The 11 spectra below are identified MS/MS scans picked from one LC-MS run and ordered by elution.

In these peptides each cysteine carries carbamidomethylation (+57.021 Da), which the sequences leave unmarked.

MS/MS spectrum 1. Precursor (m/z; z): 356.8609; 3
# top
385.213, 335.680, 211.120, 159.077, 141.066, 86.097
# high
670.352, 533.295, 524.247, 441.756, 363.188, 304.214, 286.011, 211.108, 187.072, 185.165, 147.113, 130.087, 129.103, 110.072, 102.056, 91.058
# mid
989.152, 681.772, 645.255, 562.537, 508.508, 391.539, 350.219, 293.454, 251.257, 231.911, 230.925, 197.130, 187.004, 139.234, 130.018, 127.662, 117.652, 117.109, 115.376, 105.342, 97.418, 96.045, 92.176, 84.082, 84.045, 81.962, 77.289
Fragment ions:
* 335.68 = y6²⁺
* 159.08 = a2
* 385.21 = y7²⁺
* 86.10 = immonium L/I
* 533.30 = y5
* 110.07 = immonium H
* 187.07 = b2
* 147.11 = y1
* 102.06 = immonium E
* 130.09 = y1-NH3
* 129.10 = y1-H2O
* 363.19 = y3
* 670.35 = y6
* 441.76 = y8²⁺
* 84.08 = immonium K-NH3
* 84.05 = immonium E-H2O
* 350.22 = internal LVH
Sequence: GELVHAVTDK, 99%
Mods: none | Theoretical neutral mass: 1067.5611 Da | Intensity explained: 50% | From protein: DNA-binding protein HU (hup, P73418) | Observed mass: 1067.561 Da

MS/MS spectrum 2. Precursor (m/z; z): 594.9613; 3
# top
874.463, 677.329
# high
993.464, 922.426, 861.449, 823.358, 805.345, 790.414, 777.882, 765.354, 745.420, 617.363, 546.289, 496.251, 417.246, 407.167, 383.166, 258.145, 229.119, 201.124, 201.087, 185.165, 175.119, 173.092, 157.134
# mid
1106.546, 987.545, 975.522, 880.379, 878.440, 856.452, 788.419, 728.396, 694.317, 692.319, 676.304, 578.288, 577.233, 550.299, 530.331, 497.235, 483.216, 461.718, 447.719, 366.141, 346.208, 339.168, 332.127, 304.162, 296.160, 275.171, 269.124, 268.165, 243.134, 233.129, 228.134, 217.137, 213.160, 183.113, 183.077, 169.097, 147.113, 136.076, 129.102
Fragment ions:
* 677.33 = y6
* 546.29 = y5
* 417.25 = y4
* 993.46 = b10
* 861.45 = y8
* 790.41 = y7
* 229.12 = b2
* 201.12 = a2
* 922.43 = b9
* 823.36 = b8
* 777.88 = y15²⁺
* 258.15 = y2-NH3
* 805.35 = b8-H2O
* 407.17 = internal DPGH
* 275.17 = y2
* 346.21 = y3
* 497.24 = b10²⁺
* 147.11 = y1
* 332.13 = internal MEA
* 129.10 = y1-H2O
* 1106.55 = b11
* 339.17 = y6²⁺
* 461.72 = b9²⁺
Sequence: LDPGHDSTVAIMEAAQK, 99%
Mods: none | Theoretical neutral mass: 1781.8618 Da | Intensity explained: 47% | From protein: Glutathione synthetase (gshB, P73493) | Observed mass: 1781.862 Da
Likely interfering peptide: EAIEQSILER (2+), giving y1 175.12, b2 201.09, y2 304.16, y4 530.33, y5 617.36, y6 745.42, y7 874.46, y8 987.55

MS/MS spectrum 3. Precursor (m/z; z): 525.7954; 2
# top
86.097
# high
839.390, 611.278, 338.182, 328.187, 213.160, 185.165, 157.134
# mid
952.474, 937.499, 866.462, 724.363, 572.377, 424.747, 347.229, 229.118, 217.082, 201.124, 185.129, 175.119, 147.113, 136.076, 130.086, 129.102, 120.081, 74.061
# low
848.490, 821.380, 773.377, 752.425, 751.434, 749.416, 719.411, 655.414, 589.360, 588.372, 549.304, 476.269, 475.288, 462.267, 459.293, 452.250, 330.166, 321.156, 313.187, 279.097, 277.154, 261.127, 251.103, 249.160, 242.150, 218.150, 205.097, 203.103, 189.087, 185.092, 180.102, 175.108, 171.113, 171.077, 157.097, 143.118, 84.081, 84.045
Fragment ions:
* 86.10 = immonium L/I
* 147.11 = y1
* 129.10 = y1-H2O
* 130.09 = y1-NH3
* 74.06 = a1
* 120.08 = immonium F
* 424.75 = y8²⁺
* 751.43 = y7
* 175.11 = a2
* 84.08 = immonium K-NH3
* 848.49 = y8
* 452.25 = y4
* 203.10 = b2
* 185.09 = b2-H2O
Sequence: TTPSIVGFTK, 90%
Mods: none | Theoretical neutral mass: 1049.5757 Da | Intensity explained: 29% | From protein: Chaperone protein dnaK1 (dnaK1, Q55154) | Observed mass: 1049.576 Da
Likely interfering peptide: VLDLSADYR (2+), giving y1 175.12, b2 213.16, b3 328.19, y2 338.18, y5 611.28, y6 724.36, y7 839.39, y8 952.47

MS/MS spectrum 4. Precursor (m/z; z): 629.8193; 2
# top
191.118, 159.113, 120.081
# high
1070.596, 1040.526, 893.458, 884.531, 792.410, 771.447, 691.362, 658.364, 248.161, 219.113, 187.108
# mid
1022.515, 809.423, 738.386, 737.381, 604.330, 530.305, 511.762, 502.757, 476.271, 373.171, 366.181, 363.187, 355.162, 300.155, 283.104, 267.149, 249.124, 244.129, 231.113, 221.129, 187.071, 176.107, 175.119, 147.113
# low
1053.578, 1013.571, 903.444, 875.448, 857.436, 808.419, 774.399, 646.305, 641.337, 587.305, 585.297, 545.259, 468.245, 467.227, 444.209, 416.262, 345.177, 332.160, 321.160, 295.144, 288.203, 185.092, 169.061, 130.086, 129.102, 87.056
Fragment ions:
* 120.08 = immonium F
* 191.12 = a2
* 219.11 = b2
* 893.46 = y8
* 1040.53 = y9
* 792.41 = y7
* 691.36 = y6
* 248.16 = y2
* 221.13 = internal FT-CO
* 363.19 = y3
* 249.12 = internal FT
* 476.27 = y4
* 1022.52 = y9-H2O
* 147.11 = y1
* 366.18 = b3
* 511.76 = y9-H2O²⁺
* 604.33 = y5
* 267.15 = internal FF-CO
* 231.11 = internal FT-H2O
* 129.10 = y1-H2O
* 875.45 = y8-H2O
* 345.18 = y3-H2O
* 467.23 = b4
* 587.31 = y5-NH3
* 585.30 = y10-H2O²⁺
* 130.09 = y1-NH3
* 295.14 = internal FF
* 774.40 = y7-H2O
* 444.21 = internal SQLD
Sequence: AFFTTSQLDTK, 99%
Mods: none | Theoretical neutral mass: 1257.6241 Da | Intensity explained: 64% | From protein: Zeta-carotene desaturase (crtQ, P74306) | Observed mass: 1257.624 Da
Likely interfering peptide: SVGELLQNQIR (2+), giving y1 175.12, b2 187.11, b3 244.13, y2 288.20, b4 373.17, y3 416.26, y4 530.31, y5 658.36, y6 771.45, y7 884.53, y8 1013.57, y9 1070.60

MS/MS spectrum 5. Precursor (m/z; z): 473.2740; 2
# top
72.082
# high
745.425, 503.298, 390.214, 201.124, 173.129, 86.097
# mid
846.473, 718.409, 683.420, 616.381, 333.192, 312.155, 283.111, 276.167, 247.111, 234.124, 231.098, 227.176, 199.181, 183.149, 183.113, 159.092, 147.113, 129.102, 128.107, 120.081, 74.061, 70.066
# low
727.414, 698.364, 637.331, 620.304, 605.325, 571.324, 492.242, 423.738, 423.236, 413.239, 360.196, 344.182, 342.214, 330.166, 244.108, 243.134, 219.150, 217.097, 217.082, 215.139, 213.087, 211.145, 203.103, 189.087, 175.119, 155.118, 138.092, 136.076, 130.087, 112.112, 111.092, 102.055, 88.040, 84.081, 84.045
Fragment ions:
* 72.08 = immonium V
* 173.13 = a2
* 86.10 = immonium L/I
* 745.43 = y6
* 390.21 = y3
* 201.12 = b2
* 503.30 = y4
* 616.38 = y5
* 846.47 = y7
* 199.18 = internal IL-CO
* 183.11 = b2-H2O
* 147.11 = y1
* 333.19 = y2
* 312.16 = b3-H2O
* 231.10 = internal TE
* 74.06 = immonium T
* 227.18 = internal IL
* 159.09 = immonium W
* 129.10 = y1-H2O
* 102.06 = immonium E
* 344.18 = internal TEI
* 203.10 = internal TE-CO
* 727.41 = y6-H2O
* 130.09 = y1-NH3
* 215.14 = internal EI-CO
* 330.17 = b3
* 213.09 = internal TE-H2O
* 243.13 = internal EI
* 413.24 = internal EILG
* 84.05 = immonium E-H2O
* 423.74 = y7²⁺
* 244.11 = internal GW
* 84.08 = immonium K-NH3
Sequence: VTEILGWK, 99%
Mods: none | Theoretical neutral mass: 944.5331 Da | Intensity explained: 75% | From protein: Inorganic pyrophosphatase (ppa, P80507) | Observed mass: 944.533 Da

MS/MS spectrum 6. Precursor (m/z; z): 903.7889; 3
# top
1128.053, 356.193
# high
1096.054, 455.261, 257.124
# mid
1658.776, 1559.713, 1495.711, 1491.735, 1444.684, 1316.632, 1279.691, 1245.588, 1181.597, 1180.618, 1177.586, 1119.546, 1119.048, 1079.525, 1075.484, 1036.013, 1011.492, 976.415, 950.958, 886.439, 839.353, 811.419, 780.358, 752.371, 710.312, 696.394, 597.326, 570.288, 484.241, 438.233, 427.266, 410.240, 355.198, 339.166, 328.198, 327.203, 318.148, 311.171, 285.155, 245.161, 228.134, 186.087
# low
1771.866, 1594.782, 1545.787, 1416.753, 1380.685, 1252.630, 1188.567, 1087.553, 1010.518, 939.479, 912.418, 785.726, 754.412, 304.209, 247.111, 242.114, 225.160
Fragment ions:
* 1128.05 = y21²⁺
* 356.19 = b4
* 1096.05 = y21-CH4SO²⁺
* 257.12 = internal AGQ
* 455.26 = b5
* 976.42 = y8
* 186.09 = internal GQ
* 427.27 = a5
* 1245.59 = y11
* 1075.48 = y9
* 1119.55 = y21-NH3²⁺
* 1559.71 = y14
* 328.20 = a4
* 484.24 = internal PSGIE
* 1177.59 = y22²⁺
* 1444.68 = y13
* 597.33 = internal PSGIEL
* 1316.63 = y12
* 950.96 = y17²⁺
* 438.23 = b5-NH3
* 285.16 = internal GQV
* 1079.53 = y20²⁺
* 1119.05 = y21-H2O²⁺
* 1181.60 = y11-CH4SO
* 1495.71 = y14-CH4SO
* 710.31 = y6
* 839.35 = y7
* 355.20 = internal PSGI
* 1658.78 = y15
* 886.44 = y16²⁺
* 339.17 = b4-NH3
* 780.36 = y14²⁺
* 1011.49 = y9-CH4SO
* 228.13 = b3
* 1036.01 = y19²⁺
* 1252.63 = y12-CH4SO
* 242.11 = internal PSG
* 1380.69 = y13-CH4SO
* 912.42 = y8-CH4SO
* 1771.87 = y16
* 1188.57 = y10
* 1594.78 = y15-CH4SO
Sequence: VAGQVPSGIELVDQAGIVHESTM[Oxidation]AER, 99%
Mods: oxidation on M23 | Theoretical neutral mass: 2708.3439 Da | Intensity explained: 80% | From protein: Ribonuclease J (rnj, P54123) | Observed mass: 2708.345 Da

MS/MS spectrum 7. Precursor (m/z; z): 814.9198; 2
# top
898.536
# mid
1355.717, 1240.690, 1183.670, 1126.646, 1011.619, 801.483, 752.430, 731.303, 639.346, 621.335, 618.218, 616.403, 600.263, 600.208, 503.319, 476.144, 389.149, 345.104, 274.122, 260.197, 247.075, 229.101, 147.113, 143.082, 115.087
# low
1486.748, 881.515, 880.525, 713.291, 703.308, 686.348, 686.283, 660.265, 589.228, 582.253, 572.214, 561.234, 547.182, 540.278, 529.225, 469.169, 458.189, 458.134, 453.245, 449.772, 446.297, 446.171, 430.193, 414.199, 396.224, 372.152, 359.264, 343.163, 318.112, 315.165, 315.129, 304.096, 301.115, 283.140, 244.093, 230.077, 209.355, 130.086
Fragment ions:
* 898.54 = y9
* 1011.62 = y10
* 1240.69 = y13
* 503.32 = y5
* 1355.72 = y14
* 618.22 = b7
* 616.40 = y6
* 345.10 = internal DGGD
* 247.08 = internal MD
* 143.08 = b2
* 1183.67 = y12
* 801.48 = y8
* 389.15 = b4
* 1126.65 = y11
* 115.09 = a2
* 260.20 = y2
* 147.11 = y1
* 731.30 = b8
* 274.12 = b3
* 600.21 = b7-H2O
* 283.14 = internal PGQ
* 318.11 = internal AMD
* 396.22 = internal LPGQ
* 449.77 = y9²⁺
* 230.08 = internal DGG
* 446.30 = y4
* 713.29 = b8-H2O
* 703.31 = a8
* 880.53 = y9-H2O
* 881.52 = y9-NH3
* 540.28 = internal PGQIGS
* 359.26 = y3
* 304.10 = internal MDG
* 1486.75 = y15
* 343.16 = internal GGDL
* 130.09 = y1-NH3
* 446.17 = b5
* 453.25 = internal PGQIG
Sequence: AAMDGGDLPGQIGSVIK, 99%
Mods: none | Theoretical neutral mass: 1627.8240 Da | Intensity explained: 80% | From protein: carbonic anhydrase (icfA, Q55136) | Observed mass: 1627.825 Da

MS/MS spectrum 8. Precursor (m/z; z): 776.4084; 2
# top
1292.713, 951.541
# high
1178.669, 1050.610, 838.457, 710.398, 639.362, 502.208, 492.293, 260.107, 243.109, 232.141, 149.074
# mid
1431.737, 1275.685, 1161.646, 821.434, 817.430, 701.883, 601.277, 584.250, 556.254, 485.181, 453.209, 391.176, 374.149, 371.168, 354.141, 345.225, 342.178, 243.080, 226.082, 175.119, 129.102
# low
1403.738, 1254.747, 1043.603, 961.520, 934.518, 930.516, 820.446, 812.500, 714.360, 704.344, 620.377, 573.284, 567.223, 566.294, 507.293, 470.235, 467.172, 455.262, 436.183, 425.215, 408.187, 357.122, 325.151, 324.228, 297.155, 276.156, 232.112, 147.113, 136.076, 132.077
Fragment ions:
* 951.54 = y8
* 1292.71 = y11
* 1050.61 = y9
* 838.46 = y7
* 260.11 = b2
* 710.40 = y6
* 243.11 = internal QN
* 1178.67 = y10
* 232.14 = y2
* 639.36 = y5
* 492.29 = y4
* 502.21 = b4
* 374.15 = b3
* 342.18 = internal NQV
* 345.23 = y3
* 243.08 = b2-NH3
* 601.28 = b5
* 175.12 = y1
* 1275.69 = y11-NH3
* 485.18 = b4-NH3
* 821.43 = y7-NH3
* 584.25 = b5-NH3
* 371.17 = internal QNQ
* 1161.65 = y10-NH3
* 357.12 = b3-NH3
* 573.28 = a5
* 1403.74 = y12-NH3
* 470.24 = internal QNQV
* 714.36 = b6
* 934.52 = y8-NH3
* 455.26 = internal NQVL
* 232.11 = a2
Sequence: MQNQVLQAFFLGR, 99%
Mods: none | Theoretical neutral mass: 1550.8028 Da | Intensity explained: 79% | From protein: Thylakoid protein sll1769 (sll1769, P73628) | Observed mass: 1550.802 Da

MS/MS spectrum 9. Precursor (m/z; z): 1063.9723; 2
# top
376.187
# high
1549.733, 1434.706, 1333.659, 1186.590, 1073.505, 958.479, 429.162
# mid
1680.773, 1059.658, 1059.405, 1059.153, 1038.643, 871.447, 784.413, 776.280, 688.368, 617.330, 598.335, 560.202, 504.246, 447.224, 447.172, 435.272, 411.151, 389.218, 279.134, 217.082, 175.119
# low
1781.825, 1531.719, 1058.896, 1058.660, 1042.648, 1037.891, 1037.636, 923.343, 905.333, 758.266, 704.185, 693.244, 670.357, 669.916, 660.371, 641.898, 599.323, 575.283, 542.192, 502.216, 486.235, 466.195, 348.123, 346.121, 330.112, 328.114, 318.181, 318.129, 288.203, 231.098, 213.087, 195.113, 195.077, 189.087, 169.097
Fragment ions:
* 376.19 = internal FID
* 1073.51 = y8
* 1186.59 = y9
* 1549.73 = y12
* 1333.66 = y10
* 1434.71 = y11
* 958.48 = y7
* 429.16 = b4-H2O
* 1680.77 = y13
* 598.34 = y4
* 435.27 = y3
* 217.08 = internal TD
* 175.12 = y1
* 871.45 = y6
* 447.17 = b4
* 784.41 = y5
* 560.20 = b5-H2O
* 776.28 = b7-H2O
* 328.11 = b3-H2O
* 348.12 = internal DTM
* 1531.72 = y12-H2O
* 288.20 = y2
* 1781.83 = y14
* 330.11 = internal DTM-H2O
* 231.10 = b2
* 346.12 = b3
* 213.09 = b2-H2O
* 923.34 = b8-H2O
* 693.24 = b6
* 189.09 = internal TD-CO
* 318.13 = a3
Sequence: ETDTMDTFIDSSWYFLR, 99%
Mods: none | Theoretical neutral mass: 2125.9303 Da | Intensity explained: 73% | From protein: Leucine--tRNA ligase (leuS, P73274) | Observed mass: 2125.930 Da

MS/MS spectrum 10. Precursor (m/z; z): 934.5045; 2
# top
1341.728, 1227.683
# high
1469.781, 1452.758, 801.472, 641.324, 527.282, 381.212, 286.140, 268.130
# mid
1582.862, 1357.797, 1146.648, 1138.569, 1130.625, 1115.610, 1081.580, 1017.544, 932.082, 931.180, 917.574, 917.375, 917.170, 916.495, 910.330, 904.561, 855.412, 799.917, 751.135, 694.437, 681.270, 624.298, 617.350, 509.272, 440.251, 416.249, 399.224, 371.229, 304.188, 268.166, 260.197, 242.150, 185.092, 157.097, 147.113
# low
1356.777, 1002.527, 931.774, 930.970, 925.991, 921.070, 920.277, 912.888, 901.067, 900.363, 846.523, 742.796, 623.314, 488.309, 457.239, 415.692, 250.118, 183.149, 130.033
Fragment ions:
* 1227.68 = y11
* 1341.73 = y12
* 286.14 = b3
* 641.32 = b6
* 268.13 = b3-H2O
* 527.28 = b5
* 801.47 = y7
* 1469.78 = y13
* 381.21 = b4-H2O
* 1452.76 = y13-NH3
* 624.30 = b6-NH3
* 1017.54 = y9
* 399.22 = b4
* 371.23 = a4
* 916.50 = y8
* 157.10 = a2
* 509.27 = y9²⁺
* 1130.63 = y10
* 147.11 = y1
* 617.35 = y5
* 260.20 = y2
* 440.25 = internal PTLQ
* 185.09 = b2
* 242.15 = internal LQ
* 1582.86 = y14
* 1138.57 = b11
* 925.99 = precursor-NH3²⁺
* 488.31 = y4
* 623.31 = b6-H2O
* 457.24 = internal TLQN
Sequence: SPTLQNPLTDAIEDLLK, 99%
Mods: none | Theoretical neutral mass: 1866.9939 Da | Intensity explained: 71% | From protein: Type I restriction enzyme endonuclease subunit (slr6102, Q6YRQ2) | Observed mass: 1866.994 Da

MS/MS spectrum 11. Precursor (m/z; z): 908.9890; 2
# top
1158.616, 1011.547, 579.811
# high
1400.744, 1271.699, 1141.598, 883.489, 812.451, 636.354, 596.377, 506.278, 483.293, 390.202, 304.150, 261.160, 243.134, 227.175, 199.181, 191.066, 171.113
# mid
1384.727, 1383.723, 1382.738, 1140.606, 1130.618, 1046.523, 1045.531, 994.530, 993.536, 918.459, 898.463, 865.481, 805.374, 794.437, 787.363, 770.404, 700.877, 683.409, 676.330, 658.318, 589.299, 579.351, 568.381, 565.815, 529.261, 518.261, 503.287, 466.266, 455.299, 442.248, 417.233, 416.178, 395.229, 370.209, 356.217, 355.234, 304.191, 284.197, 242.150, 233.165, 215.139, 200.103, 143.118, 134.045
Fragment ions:
* 1011.55 = b10
* 1158.62 = b11
* 243.13 = internal LE
* 1400.74 = b13
* 304.15 = y3
* 390.20 = internal FLE
* 596.38 = b6
* 227.18 = internal LL
* 171.11 = b2
* 483.29 = b5
* 261.16 = internal FL
* 199.18 = internal LL-CO
* 1271.70 = b12
* 812.45 = b8
* 883.49 = b9
* 1141.60 = b11-NH3
* 191.07 = y2
* 284.20 = b3
* 233.17 = internal FL-CO
* 1140.61 = b11-H2O
* 355.23 = b4
* 215.14 = internal LE-CO
* 356.22 = internal LEL
* 417.23 = y4
* 1382.74 = b13-H2O
* 200.10 = internal AQ
* 579.35 = b6-NH3
* 993.54 = b10-H2O
* 568.38 = a6
* 518.26 = internal QFLE
* 794.44 = b8-H2O
* 466.27 = b5-NH3
* 1384.73 = b13-NH3 13C
* 242.15 = internal QL
* 455.30 = a5
* 865.48 = b9-H2O
* 370.21 = internal GIAQ
* 683.41 = b7
* 416.18 = internal SEAQ
* 143.12 = a2
* 134.05 = y1
* 1130.62 = a11
* 503.29 = internal FLEL
* 1383.72 = b13-NH3
Sequence: LGIAQLSEAQFLELLGD, 99%
Mods: none | Theoretical neutral mass: 1815.9618 Da | Intensity explained: 79% | From protein: DNA ligase (lig, P73196) | Observed mass: 1815.963 Da

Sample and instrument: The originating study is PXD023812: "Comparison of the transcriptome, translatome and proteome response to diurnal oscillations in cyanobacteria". Sample source (organism): Synechocystis sp. PCC 6803 substr. GT-I. Peptides were produced with trypsin as the protease. Instrument = Q Exactive HF; fragmentation = HCD.